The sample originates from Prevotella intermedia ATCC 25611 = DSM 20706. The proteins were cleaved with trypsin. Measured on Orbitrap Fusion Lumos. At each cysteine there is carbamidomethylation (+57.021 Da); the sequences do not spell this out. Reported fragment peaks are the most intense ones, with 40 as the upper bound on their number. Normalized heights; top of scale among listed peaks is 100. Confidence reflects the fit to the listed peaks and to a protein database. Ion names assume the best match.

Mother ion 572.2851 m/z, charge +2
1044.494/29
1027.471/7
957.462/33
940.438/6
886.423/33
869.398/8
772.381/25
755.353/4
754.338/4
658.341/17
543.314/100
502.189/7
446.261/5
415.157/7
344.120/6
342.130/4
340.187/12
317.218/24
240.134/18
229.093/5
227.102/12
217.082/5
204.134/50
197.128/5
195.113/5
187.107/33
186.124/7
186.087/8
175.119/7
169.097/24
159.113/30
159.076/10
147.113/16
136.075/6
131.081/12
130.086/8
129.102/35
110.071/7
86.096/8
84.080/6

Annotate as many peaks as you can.
y1 +K 147.113; y2 +G 204.134; y3 +I 317.218; y4 +E 446.261; y5 +P 543.314; y6 +D 658.341; y7 +N 772.381; y8 +N 886.423; y9 +A 957.462; y10 +S 1044.494; b2 +VS 187.107; b9 940.438; y1-H2O 129.102; y1-NH3 130.086; y2-H2O 186.124; y7-NH3 755.353; y8-NH3 869.398; y10-NH3 1027.471; b2-H2O 169.097; b3-H2O 240.134; a2 159.113; internal SA-CO 131.081; internal SA 159.076; internal AN 186.087; internal PE 227.102; internal NN 229.093; internal PEI 340.187; internal DPE 342.130; internal NND 344.120; internal ANND 415.157; imm. K-NH3 84.080; imm. L/I 86.096

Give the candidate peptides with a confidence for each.
VSANNDPEIGK
Match confidence: 99%

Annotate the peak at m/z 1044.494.
m/z 1044.494 corresponds to y10, i.e. the last 10 residues (SANNDPEIGK), charge 1+.

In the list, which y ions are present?
y1, y2, y3, y4, y5, y6, y7, y8, y9 and y10.

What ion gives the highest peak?
m/z 543.314 is labelled y5, which refers to the last 5 residues (PEIGK), charge 1+.

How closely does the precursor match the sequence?
Against the calculated m/z of 572.2857, the error is -1.0 ppm.